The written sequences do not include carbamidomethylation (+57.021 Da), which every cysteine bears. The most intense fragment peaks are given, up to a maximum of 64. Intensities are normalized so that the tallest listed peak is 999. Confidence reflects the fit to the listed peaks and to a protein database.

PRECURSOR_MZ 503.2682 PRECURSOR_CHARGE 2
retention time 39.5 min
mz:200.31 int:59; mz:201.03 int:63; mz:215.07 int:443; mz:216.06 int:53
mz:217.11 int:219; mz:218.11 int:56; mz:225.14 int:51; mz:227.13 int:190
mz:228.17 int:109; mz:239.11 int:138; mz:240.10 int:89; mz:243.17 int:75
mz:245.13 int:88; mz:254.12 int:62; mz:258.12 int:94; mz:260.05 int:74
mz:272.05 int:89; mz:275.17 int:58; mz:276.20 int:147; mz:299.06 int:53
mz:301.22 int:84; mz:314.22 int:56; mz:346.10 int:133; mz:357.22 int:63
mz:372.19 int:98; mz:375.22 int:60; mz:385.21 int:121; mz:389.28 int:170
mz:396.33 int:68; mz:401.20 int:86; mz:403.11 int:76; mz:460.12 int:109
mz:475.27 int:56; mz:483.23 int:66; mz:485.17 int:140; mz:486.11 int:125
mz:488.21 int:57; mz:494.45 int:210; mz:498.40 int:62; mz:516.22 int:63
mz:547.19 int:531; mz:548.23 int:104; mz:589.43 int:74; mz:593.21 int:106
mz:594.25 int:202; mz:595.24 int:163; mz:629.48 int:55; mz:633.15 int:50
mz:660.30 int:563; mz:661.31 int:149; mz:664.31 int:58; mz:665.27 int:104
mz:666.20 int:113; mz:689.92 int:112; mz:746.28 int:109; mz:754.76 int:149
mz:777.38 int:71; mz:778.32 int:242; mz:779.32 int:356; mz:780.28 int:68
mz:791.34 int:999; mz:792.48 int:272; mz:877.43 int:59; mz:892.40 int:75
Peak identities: 276.20 y2; 389.28 y3; 460.12 y4; 547.19 y5; 660.30 y6; 791.34 y7; 396.33 y7(2+); 215.07 b2; 346.10 b3; 258.12 y2-H2O; 372.19 y3-NH3; 494.45 precursor-H2O(2+); 548.23 y5+i; 661.31 y6+i; 792.48 y7+i
Top candidate: DVMLSALEK
Est. probability: 99%
Mods: none; Elemental formula: C43H76N10O15S; Theoretical neutral mass: 1004.5212 Da; Error: +0.6 ppm; Species: Bacillus subtilis

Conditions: Species of origin: Bacillus subtilis subsp. subtilis NCIB 3610 = ATCC 6051 = DSM 10. Digestion of the proteins employed trypsin. The spectra were recorded with HCD fragmentation. Fragment m/z values are accurate only to about 0.5.